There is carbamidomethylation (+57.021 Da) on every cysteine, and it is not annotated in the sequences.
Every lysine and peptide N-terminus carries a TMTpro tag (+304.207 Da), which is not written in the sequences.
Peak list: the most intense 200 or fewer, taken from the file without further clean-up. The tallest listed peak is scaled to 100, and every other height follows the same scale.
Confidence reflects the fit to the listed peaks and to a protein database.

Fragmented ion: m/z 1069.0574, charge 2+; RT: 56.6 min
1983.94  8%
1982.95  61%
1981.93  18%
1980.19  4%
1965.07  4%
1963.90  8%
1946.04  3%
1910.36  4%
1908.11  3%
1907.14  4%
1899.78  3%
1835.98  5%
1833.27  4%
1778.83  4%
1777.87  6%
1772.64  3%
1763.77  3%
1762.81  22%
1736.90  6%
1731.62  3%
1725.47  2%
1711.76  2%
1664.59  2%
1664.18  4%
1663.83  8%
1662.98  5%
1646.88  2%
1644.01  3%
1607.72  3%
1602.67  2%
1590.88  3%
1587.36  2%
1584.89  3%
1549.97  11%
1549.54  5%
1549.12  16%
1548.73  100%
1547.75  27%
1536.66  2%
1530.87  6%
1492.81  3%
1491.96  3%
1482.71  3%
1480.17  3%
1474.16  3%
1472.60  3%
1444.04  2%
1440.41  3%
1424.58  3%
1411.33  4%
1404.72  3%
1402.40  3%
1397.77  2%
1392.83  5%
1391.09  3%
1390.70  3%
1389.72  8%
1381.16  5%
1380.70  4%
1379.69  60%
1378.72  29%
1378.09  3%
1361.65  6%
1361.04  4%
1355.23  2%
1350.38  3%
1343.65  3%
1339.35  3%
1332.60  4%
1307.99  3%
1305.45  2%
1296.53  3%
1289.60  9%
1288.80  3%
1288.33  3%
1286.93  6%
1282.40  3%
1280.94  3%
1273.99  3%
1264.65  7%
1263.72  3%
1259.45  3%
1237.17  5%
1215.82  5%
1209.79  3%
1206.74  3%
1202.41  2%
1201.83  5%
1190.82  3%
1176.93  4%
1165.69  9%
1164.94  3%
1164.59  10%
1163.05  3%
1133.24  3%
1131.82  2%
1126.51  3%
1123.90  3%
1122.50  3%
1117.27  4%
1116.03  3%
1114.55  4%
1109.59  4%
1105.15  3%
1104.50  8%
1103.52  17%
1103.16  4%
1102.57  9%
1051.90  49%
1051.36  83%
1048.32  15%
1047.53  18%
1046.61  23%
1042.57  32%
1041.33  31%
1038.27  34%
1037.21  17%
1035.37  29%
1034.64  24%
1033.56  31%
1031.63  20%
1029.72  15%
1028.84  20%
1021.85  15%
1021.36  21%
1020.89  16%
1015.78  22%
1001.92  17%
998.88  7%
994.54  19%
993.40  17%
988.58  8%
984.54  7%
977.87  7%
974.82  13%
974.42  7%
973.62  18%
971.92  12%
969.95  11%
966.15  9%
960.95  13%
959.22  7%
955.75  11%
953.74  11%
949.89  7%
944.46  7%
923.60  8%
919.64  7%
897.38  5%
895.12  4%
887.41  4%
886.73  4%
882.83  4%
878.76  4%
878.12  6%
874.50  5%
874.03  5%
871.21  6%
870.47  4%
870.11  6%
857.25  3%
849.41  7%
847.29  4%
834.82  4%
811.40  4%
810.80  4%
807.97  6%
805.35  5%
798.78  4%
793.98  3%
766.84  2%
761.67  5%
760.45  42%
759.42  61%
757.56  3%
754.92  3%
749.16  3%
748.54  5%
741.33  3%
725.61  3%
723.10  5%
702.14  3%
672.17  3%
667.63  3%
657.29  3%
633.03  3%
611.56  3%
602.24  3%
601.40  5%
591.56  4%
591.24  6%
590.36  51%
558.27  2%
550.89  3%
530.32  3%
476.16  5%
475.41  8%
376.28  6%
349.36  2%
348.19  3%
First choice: AVDGTTSVEVDGTAQVAGR - 99%
PTMs: only the fixed ones | Molecular formula: C82[13C]7H150N24[15N]2O34 | Calculated mass: 2136.0983 Da | Mass error: +0.9 ppm | Intensity explained: 15% | Cleavages seen: 10 of 18 | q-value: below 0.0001 | Protein's organism: Streptomyces formicae
Assignments: 759.42 [y8], 590.36 [b3], 1378.72 [b11], 1547.75 [y16], 973.62 [y10], 1164.59 [b9], 1102.57 [y11], 1389.72 [y14], 475.41 [b2], 849.41 [b6], 974.42 [y10 isotope], 591.24 [b3 isotope], 376.28 [b1], 874.50 [y9], 530.32 [y5], 1263.72 [b10], 348.19 [a1], 1390.70 [y14 isotope], 1607.72 [b14], 1946.04 [b18-NH3]

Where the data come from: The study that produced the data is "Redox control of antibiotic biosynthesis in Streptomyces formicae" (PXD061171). Biological source: Streptomyces formicae. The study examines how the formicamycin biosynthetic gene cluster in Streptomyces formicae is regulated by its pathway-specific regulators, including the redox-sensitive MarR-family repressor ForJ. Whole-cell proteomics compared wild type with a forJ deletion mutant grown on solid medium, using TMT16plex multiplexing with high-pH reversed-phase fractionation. Sample details: material: whole-cell biomass; medium: SFM agar; time: 5 days growth. Digested with trypsin. Acquisition: CID on Orbitrap Eclipse. Expect fragment mass errors of up to 0.5 m/z.